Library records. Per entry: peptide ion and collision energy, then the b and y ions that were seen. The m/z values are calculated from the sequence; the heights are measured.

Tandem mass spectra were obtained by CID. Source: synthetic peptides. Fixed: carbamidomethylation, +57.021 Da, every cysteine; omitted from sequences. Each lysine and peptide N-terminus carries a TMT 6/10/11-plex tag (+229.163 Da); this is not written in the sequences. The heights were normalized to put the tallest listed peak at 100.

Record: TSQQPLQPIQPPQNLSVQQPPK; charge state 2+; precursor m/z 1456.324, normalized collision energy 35
• 473.3285	4 [y2]
• 546.3085	5 [b3]
• 570.3813	27 [y3]
• 674.3671	25 [b4]
• 698.4398	3 [y4]
• 771.4199	3 [b5]
• 781.4486	2 [y12++]
• 826.4984	6 [y5]
• 884.5039	14 [b6]
• 902.0200	9 [y14++]
• 925.5668	3 [y6]
• 1012.5989	88 [y7]
• 1014.5756	4 [y16++]
• 1109.6152	3 [b8]
• 1119.6440	1 [y18++]
• 1125.6830	5 [y8]
• 1222.6993	23 [b9]
• 1239.7258	11 [y9]
• 1291.2186	2 [y21++]
• 1350.7579	90 [b10]
• 1367.7844	3 [y10]
• 1464.8372	2 [y11]
• 1544.8634	8 [b12]
• 1561.8900	100 [y12]
• 1672.9220	12 [b13]
• 1689.9485	7 [y13]
• 1786.9650	2 [b14]
• 1900.0490	40 [b15]
• 1987.0811	1 [b16]

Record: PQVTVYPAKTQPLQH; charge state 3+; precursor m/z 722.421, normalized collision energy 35
• 247.6397	6 [y4++]
• 284.1353	2 [y2]
• 455.2816	4 [b2]
• 494.2722	18 [y4]
• 540.8218	2 [y7++]
• 554.3500	4 [b3]
• 622.3307	5 [y5]
• 624.8668	14 [y9++]
• 655.3976	11 [b4]
• 706.3984	21 [y10++]
• 754.4661	15 [b5]
• 755.9326	11 [y11++]
• 772.4661	19 [b10++]
• 836.4954	100 [b11++]
• 855.9907	8 [y13++]
• 885.0217	7 [b12++]
• 917.5294	14 [b6]
• 920.0200	12 [y14++]
• 941.5638	67 [b13++]
• 1005.5930	98 [b14++]
• 1014.5822	5 [b7]
• 1085.6193	2 [b8]
• 1248.7262	2 [y9]

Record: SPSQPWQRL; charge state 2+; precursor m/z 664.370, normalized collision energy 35
• 288.2030	4 [y2]
• 301.6741	1 [y4++]
• 317.2022	44 [b1]
• 416.2616	3 [y3]
• 457.7458	1 [y7++]
• 501.2870	9 [b3]
• 506.2722	3 [y8++]
• 598.8223	38 [b8++]
• 602.3409	6 [y4]
• 629.3456	77 [b4]
• 699.3937	37 [y5]
• 726.3984	2 [b5]
• 827.4523	4 [y6]
• 912.4777	18 [b6]
• 914.4843	5 [y7]
• 1011.5370	100 [y8]
• 1040.5363	12 [b7]

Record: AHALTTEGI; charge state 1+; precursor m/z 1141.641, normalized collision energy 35
• 438.2662	21 [b2]
• 509.3033	34 [b3]
• 622.3874	48 [b4]
• 633.3454	2 [y6]
• 723.4351	31 [b5]
• 824.4828	17 [b6]
• 841.4414	22 [y8]
• 953.5254	100 [b7]
• 1010.5468	40 [b8]

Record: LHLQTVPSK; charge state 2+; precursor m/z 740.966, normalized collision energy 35
• 343.2543	10 [b1]
• 361.2315	2 [b4++]
• 376.2757	17 [y1]
• 444.7712	1 [y6++]
• 463.3078	4 [y2]
• 480.3132	23 [b2]
• 501.3133	2 [y7++]
• 553.3320	1 [b8++]
• 560.3605	100 [y3]
• 569.8427	7 [y8++]
• 593.3973	23 [b3]
• 659.4290	14 [y4]
• 721.4558	25 [b4]
• 760.4766	14 [y5]
• 822.5035	16 [b5]
• 888.5352	20 [y6]
• 921.5719	33 [b6]
• 1001.6193	20 [y7]
• 1018.6247	2 [b7]
• 1105.6567	4 [b8]
• 1138.6782	14 [y8]